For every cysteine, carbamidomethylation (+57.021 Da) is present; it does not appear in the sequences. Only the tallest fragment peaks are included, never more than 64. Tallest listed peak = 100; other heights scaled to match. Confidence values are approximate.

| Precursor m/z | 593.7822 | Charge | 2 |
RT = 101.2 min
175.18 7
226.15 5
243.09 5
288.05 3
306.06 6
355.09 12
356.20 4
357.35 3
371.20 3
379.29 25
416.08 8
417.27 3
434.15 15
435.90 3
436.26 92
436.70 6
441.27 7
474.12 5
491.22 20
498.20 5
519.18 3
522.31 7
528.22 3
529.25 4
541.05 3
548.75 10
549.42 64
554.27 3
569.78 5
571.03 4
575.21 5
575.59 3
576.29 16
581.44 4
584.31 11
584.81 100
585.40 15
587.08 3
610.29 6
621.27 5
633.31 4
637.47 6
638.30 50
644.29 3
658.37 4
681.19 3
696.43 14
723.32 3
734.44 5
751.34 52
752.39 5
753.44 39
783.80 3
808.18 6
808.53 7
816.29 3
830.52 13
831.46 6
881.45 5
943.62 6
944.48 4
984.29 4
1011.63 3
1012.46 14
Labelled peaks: y1 +R = 175.18 | y3 +GF = 379.29 | y4 +G = 436.26 | y5 +I = 549.42 | y6 +F = 696.43 | y7 +G = 753.44 | y8 +Q = 881.45 | y8^2 = 441.27 | b2 +[+27.9949]-YN = 306.06 | b3 +Q = 434.15 | b4 +G = 491.22 | b5 +F = 638.30 | b6 +I = 751.34 | b7 +G = 808.53 | b9 +GF = 1012.46 | b2-H2O = 288.05 | b3-H2O = 416.08 | b4-NH3 = 474.12 | b5-NH3 = 621.27 | b6-NH3 = 734.44 | a5 = 610.29 | precursor-H2O^2 = 584.81 | b6 isotope = 752.39
Peptide call: [+27.9949]-YNQGFIGGFR, strong
Modified residues: formylation on the N-terminus
Formula: C55H75N15O15
Precursor mass error: -5.8 ppm
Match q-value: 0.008
Measured neutral mass: 1185.550 Da

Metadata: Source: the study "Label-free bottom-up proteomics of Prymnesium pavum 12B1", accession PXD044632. This sample is of Prymnesium parvum origin. The digest was prepared with trypsin. The spectra come from Orbitrap Fusion, and fragmentation was by CID. Fragment m/z values are accurate only to about 0.5.